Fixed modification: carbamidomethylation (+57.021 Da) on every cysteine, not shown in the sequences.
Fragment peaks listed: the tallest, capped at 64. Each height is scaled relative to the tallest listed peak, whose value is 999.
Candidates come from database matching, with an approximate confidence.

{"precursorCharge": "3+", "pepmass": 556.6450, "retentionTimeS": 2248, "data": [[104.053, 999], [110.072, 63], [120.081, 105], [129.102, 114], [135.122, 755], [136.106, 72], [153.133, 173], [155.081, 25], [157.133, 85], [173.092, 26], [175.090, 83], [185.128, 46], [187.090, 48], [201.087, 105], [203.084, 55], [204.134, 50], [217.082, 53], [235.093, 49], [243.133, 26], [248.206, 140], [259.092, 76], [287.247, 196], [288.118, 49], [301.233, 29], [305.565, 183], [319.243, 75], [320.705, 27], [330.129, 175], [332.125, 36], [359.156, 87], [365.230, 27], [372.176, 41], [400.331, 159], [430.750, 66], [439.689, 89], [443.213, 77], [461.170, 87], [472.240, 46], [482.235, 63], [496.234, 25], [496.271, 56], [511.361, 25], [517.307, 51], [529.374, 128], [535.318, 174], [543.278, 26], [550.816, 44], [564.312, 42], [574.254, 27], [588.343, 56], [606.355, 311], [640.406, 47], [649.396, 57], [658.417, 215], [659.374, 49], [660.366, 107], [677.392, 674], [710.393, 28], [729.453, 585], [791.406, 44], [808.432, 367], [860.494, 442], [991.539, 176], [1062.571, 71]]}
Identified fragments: 104.05: immonium M, 135.12: y1-H2O, 136.11: y1-NH3, 153.13: y1, 157.13: internal AI-CO, 173.09: internal AE-CO, 175.09: internal AM-CO, 185.13: internal AI, 201.09: internal AE, 203.08: internal AM, 217.08: internal TD, 243.13: internal EL, 248.21: internal LK[+6.0201], 259.09: internal EE, 287.25: y2, 288.12: internal TDA, 301.23: b3-H2O, 319.24: b3, 320.71: y5-H2O²⁺, 330.13: internal AEE, 332.13: internal MAE, 359.16: internal TDAA, 365.23: y6²⁺, 372.18: internal EEL, 400.33: y3, 430.75: y7²⁺, 443.21: internal AEEL, 461.17: internal MAEE, 496.27: y8²⁺, 511.36: y4-H2O, 517.31: b5-H2O, 529.37: y4, 535.32: b5, 588.34: b6-H2O, 606.36: b6, 640.41: y5-H2O, 649.40: a7, 658.42: y5, 659.37: b7-H2O, 660.37: b7-NH3, 677.39: b7, 729.45: y6, 791.41: b8-NH3, 808.43: b8, 860.49: y7, 991.54: y8, 1062.57: y9
Best candidate: K[+6.0201]AITDAAMMAEELK[+6.0201]K[+6.0201] (very strong, 98%)
Mods: a heavy SILAC label on K1, a heavy SILAC label on K14 and a heavy SILAC label on K15 | Elemental formula: C52[13C]18H124N18O23S2 | Theoretical neutral mass: 1666.9132 Da | Explained intensity: 88% | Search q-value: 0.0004

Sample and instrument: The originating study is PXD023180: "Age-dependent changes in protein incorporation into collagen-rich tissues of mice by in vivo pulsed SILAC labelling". The analysed material came from Mus musculus. Sample details: treatment: pulsed SILAC heavy lysine diet. Proteins were digested with trypsin. Fragmentation method: HCD.